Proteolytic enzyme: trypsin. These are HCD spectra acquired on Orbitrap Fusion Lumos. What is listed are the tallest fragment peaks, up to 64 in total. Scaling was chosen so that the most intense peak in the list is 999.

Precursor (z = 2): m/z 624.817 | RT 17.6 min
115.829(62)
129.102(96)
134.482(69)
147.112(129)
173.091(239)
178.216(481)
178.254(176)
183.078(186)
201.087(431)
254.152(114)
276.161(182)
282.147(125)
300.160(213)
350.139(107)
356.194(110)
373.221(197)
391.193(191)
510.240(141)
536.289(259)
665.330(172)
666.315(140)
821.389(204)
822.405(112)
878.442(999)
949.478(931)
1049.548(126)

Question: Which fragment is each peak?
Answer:
y_2 +TR	276.161
y_3 +P	373.221
y_4 +Y	536.289
y_5 +E	665.330
y_8 +GGV	878.442
y_9 +A	949.478
b_2 +EA	201.087
b_3 +V	300.160
y_3-NH3	356.194
b_2-H2O	183.078
b_3-H2O	282.147
a_2	173.091

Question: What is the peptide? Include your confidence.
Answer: EAVAGGVEYPTR, 99%

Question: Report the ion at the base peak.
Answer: The peak at m/z 878.442 belongs to y_8, i.e. the last 8 residues (GGVEYPTR), charge 1+.

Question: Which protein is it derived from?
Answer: Uncharacterized protein (I4F81_002965, A0ACC3BSH6, Pyropia yezoensis), residues 88 to 99.

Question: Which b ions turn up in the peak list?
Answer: b2 and b3.

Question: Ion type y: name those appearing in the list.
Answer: y2, y3, y4, y5, y8 and y9.